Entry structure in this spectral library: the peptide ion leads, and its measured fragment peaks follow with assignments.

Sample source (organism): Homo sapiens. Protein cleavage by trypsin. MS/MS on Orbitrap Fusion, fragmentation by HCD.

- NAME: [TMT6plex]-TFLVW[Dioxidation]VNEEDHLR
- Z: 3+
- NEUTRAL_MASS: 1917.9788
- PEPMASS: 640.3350
m/z (Th), RA, ion
110.071, 7, Imm-H
120.081, 3, Imm-F
136.076, 2, 
146.060, 8, 
173.071, 12, 
173.455, 5, 
175.119, 9, y1
183.055, 3, 
191.082, 13, 
201.066, 5, 
202.050, 3, 
214.119, 2, int. VN
219.076, 8, 
230.170, 9, cleaved tag
244.093, 2, int. NE
248.181, 7, 
255.112, 2, 
272.139, 3, 
283.108, 2, 
288.203, 4, y2
300.134, 2, 
318.144, 3, int. VW[Dioxidation]
331.218, 7, b1
376.275, 6, 
390.685, 2, y6-H2O^2+
425.262, 27, y3
450.291, 3, a2
456.712, 4, y7^2+
473.327, 3, 
478.286, 38, b2
506.247, 3, y8^2+
525.236, 3, 
540.289, 8, y4
563.376, 10, a3
590.367, 3, 
591.370, 100, b3
603.404, 2, 
625.221, 2, 
662.445, 7, a4
669.332, 12, y5
689.436, 3, 
690.439, 75, b4
738.306, 2, 
748.421, 4, 
772.478, 2, 
780.363, 4, y6-H2O
798.375, 15, y6
864.433, 3, b12-NH3^2+
871.546, 2, 
878.368, 2, 
882.043, 2, 
890.498, 9, b5-H2O
894.405, 3, y7-H2O
895.392, 12, y7-NH3
908.509, 24, b5
912.418, 49, y7
923.386, 9, 
994.461, 6, y8-NH3
1011.486, 34, y8
1049.462, 3, 
1060.553, 4, 
1066.491, 12, 
1211.544, 4, y9-H2O
1229.556, 4, y9
Match confidence: 90%

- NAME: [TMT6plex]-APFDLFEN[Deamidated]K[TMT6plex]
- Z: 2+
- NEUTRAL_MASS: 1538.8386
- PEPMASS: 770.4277
m/z (Th), RA, ion
120.081, 4, Imm-F
137.738, 3, 
159.091, 2, 
173.150, 5, 
173.456, 21, 
173.465, 3, 
175.156, 4, 
176.160, 5, 
188.160, 4, 
217.134, 4, int. PF-CO
229.167, 3, 
230.170, 82, cleaved tag
245.128, 2, int. PF
248.180, 5, 
273.212, 42, a1
300.205, 3, 
301.207, 91, b1
330.271, 3, 
360.155, 16, int. PFD
375.273, 3, 
376.276, 69, y1
398.260, 3, b2
445.245, 3, 
473.240, 6, int. PFDL
474.283, 3, 
491.303, 23, y2
502.970, 4, 
503.303, 4, 
517.334, 4, a3
545.329, 5, b3
602.334, 2, y3-H2O
620.347, 23, y3
620.828, 8, 
659.353, 2, 
660.356, 64, b4
749.348, 2, int. PFDLFE
761.419, 7, parent-H2O^2+
767.414, 26, y4
773.440, 13, b5
791.415, 4, 
850.500, 2, 
858.443, 3, 
864.374, 5, 
879.495, 3, 
880.499, 54, y5
892.515, 3, a6
920.510, 9, b6
995.524, 16, y6
1049.552, 10, b7
1081.525, 4, 
1082.526, 5, 
1085.531, 5, 
1142.593, 8, y7
1164.578, 32, b8
1182.592, 8, 
1221.637, 4, y8-H2O
1238.644, 3, 
1239.646, 100, y8
1310.684, 15, 
1364.691, 6, 
1367.712, 4, 
1381.721, 25, 
1382.720, 49, 
1385.729, 36, 
Match confidence: 99%